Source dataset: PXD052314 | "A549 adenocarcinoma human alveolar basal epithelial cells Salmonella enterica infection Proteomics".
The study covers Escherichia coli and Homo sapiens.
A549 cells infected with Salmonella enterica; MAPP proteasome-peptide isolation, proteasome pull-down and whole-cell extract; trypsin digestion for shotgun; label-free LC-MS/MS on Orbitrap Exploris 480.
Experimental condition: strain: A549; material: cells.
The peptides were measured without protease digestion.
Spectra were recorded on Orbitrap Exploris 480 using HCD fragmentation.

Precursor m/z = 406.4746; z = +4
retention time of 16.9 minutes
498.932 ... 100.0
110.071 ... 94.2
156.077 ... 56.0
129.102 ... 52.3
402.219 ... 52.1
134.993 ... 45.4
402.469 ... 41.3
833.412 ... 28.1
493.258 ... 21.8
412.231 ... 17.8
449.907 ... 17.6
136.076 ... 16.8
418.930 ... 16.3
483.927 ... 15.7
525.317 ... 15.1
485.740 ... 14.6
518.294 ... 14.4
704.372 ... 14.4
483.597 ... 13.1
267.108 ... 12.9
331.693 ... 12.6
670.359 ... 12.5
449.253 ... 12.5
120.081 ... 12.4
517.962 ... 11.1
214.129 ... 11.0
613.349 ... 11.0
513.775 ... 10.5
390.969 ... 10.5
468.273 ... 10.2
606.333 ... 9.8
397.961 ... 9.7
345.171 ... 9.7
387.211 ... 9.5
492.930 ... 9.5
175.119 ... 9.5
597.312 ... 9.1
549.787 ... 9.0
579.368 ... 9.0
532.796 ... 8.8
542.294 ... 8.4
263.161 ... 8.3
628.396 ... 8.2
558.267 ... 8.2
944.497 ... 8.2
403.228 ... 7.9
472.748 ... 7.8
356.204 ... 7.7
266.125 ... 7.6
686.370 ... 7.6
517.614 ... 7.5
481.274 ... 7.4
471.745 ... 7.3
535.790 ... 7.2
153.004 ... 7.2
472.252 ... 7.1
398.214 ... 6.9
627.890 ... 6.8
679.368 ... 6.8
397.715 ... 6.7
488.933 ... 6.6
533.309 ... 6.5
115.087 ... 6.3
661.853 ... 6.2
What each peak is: 110.07 imm. H; 120.08 imm. F; 156.08 y1; 263.16 y4(2+); 266.13 y2-18; 267.11 y2-17; 331.69 y5(2+); 387.21 y6-18(2+); 402.22 p-17(4+); 402.47 p-17(4+) M+1; 412.23 y3; 449.91 y11(3+); 472.25 b8-18(2+); 472.75 b8-17(2+); 498.93 y12(3+); 525.32 y4; 549.79 b9(2+); 606.33 b10(2+); 661.85 b11-17(2+); 944.50 b8-17
Sequence: KFLRASEEHLKQH
ID confidence: 99%
Calculated mass: 1621.8689 Da
Precursor error: +0.3 ppm
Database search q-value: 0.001
Observed mass: 1621.869 Da
Order not fixed by the main ion series: L3-E8, K11-Q12